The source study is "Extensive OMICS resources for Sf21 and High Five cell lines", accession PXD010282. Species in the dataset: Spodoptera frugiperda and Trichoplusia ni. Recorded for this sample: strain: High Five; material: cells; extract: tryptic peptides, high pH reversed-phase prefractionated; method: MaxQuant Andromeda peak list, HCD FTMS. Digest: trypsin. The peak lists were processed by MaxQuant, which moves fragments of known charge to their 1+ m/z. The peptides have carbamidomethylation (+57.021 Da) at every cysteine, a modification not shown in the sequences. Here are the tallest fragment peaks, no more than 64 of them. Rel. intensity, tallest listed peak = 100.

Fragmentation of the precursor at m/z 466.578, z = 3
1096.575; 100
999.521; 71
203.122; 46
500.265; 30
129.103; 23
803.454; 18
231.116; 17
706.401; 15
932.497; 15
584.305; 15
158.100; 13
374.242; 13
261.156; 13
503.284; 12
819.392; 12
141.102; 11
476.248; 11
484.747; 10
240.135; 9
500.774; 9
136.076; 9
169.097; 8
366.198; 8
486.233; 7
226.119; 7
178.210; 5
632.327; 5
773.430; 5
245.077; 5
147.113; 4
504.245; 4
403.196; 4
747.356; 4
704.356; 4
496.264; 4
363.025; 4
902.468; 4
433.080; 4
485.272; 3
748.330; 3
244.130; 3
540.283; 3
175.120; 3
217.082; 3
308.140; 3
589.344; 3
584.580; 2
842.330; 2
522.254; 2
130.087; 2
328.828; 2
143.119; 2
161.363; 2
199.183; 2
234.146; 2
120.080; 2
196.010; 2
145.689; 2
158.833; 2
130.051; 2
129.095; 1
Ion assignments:
  147.113 y1
  234.146 y2
  773.430 y7
  902.468 y8
  999.521 y9
  500.265 y9 2+
  1096.575 y10
  366.198 y10 3+
  584.305 y11 2+
  231.116 b2
  496.264 b5
  129.103 y1-H2O
  130.087 y1-NH3
  540.283 y10-NH3 2+
  203.122 a2
  141.102 int AP-CO
  169.097 int AP
  217.082 int ES
Best candidate: MVAPPESQRPASK, 99%
Molecular formula: C59H100N18O19S
Monoisotopic mass: 1396.7133 Da
Stretches of unproven order: M1-V2, S7-A11